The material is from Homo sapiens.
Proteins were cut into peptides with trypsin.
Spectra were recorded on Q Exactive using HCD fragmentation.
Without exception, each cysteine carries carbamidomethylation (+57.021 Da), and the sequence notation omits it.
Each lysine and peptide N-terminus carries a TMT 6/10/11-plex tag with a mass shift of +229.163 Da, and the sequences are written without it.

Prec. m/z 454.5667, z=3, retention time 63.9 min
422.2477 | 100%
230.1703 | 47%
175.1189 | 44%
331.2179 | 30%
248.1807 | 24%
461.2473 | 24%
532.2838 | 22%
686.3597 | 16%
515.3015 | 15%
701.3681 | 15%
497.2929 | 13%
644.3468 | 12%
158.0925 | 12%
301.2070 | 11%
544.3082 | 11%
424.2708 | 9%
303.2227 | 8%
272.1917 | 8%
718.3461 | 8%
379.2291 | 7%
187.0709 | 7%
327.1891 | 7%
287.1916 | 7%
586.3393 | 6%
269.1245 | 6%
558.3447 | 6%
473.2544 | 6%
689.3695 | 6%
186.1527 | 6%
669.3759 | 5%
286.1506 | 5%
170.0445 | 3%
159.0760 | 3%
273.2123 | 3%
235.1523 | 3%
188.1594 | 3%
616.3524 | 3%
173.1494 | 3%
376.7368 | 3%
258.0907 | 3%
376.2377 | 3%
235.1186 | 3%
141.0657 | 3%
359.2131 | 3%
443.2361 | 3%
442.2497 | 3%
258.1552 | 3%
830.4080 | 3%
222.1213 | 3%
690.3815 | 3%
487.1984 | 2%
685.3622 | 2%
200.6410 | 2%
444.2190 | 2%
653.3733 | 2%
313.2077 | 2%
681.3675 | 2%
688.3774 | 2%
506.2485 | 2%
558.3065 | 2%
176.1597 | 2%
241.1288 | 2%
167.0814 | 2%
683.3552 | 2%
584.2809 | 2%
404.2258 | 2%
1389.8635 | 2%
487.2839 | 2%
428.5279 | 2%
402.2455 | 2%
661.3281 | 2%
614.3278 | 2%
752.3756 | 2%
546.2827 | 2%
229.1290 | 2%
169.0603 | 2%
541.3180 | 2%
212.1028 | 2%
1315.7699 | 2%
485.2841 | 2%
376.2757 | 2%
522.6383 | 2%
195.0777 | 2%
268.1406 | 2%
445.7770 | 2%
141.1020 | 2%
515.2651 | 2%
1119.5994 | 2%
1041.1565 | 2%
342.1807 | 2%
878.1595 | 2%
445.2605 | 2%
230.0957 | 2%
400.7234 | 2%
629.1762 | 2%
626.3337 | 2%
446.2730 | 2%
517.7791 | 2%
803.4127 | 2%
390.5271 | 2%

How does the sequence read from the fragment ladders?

In neutral form, the 3+ precursor at m/z 454.5667 has a mass of 1360.678 Da.

y series, read from the C-terminus, starting from water plus a proton (19.018):
y1 175.1189: +156.1011 = R
y3 404.2258: +229.1069 = a mass that would fit Q + T
y4 461.2473: +57.0215 = G
y5 532.2838: +71.0365 = A
y6 661.3281: +129.0443 = E
y7 718.3461: +57.0180 = G
From the last y ion up to MH+: 643.34 = a gap of unknown composition

b series, reading in from the N-terminus, initial value a proton (1.007):
b1 331.2179: +330.2106 = T with the terminal +229.16
b3 515.3015: +184.0836 = a mass that would fit P + S
b4 644.3468: +129.0453 = E
b5 701.3681: +57.0213 = G
b6 830.4080: +129.0399 = E

Reading, N- to C-terminus: T{184.0836}EGEAG{229.1069}R (unresolved stretches are given as masses).

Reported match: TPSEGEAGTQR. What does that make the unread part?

184.0836 Da is PS, whose residues add up to 184.085.
229.1069 Da is TQ, whose residues add up to 229.106.
Calculated mass 1360.679 Da; observed 1360.678 Da.

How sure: 0.99
Fragment annotation:
* 158.0925 = y1-NH3
* 175.1189 = y1
* 222.1213 = y4-H2O++
* 230.1703 = cleaved tag
* 286.1506 = y2-NH3
* 303.2227 = a1
* 331.2179 = b1
* 404.2258 = y3
* 443.2361 = y4-H2O
* 444.2190 = y4-NH3
* 461.2473 = y4
* 497.2929 = b3-H2O
* 515.3015 = b3
* 532.2838 = y5
* 616.3524 = a4
* 626.3337 = b4-H2O
* 644.3468 = b4
* 661.3281 = y6
* 683.3552 = b5-H2O
* 701.3681 = b5
* 718.3461 = y7
* 830.4080 = b6